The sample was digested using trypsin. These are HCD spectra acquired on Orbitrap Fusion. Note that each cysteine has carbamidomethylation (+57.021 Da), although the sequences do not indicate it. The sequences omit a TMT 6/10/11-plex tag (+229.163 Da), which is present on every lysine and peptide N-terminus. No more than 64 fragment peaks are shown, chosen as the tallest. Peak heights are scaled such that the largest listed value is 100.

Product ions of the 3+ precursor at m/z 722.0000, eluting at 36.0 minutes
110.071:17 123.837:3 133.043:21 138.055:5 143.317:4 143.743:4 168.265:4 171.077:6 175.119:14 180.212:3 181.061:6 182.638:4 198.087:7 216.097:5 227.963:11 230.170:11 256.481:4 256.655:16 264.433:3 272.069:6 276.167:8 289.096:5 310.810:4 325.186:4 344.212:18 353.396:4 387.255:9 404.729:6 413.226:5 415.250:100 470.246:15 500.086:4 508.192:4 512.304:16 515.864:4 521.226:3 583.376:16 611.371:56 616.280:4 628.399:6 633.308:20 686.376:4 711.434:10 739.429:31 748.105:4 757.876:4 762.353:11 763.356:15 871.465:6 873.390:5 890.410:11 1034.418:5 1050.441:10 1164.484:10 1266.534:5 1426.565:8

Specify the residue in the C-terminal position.
It is arginine (R).

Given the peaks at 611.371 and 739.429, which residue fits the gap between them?
The gap amounts to 128.058; the matching residue is glutamine (Q) at residue mass 128.059.

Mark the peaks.
y1 = 175.119 | y2 = 276.167 | y3 = 413.226 | y4 = 470.246 | y5 = 633.308 | y6 = 762.353 | y7 = 890.410 | y8 = 1050.441 | y9 = 1164.484 | b1 = 344.212 | b2 = 415.250 | b3 = 512.304 | b4 = 611.371 | b5 = 739.429 | y5-NH3 = 616.280 | y7-NH3 = 873.390 | a2 = 387.255 | a4 = 583.376 | a5 = 711.434 | int. TN-H2O = 198.087 | int. TN = 216.097 | int. QC = 289.096 | int. PVQ = 325.186 | H immonium = 110.071 | C(cam) immonium = 133.043 | cleaved tag = 230.170

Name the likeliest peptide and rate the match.
  NAPVQCTNCQEYGHTR [almost certain, 99%]

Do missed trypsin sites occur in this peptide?
Missed cleavages: none.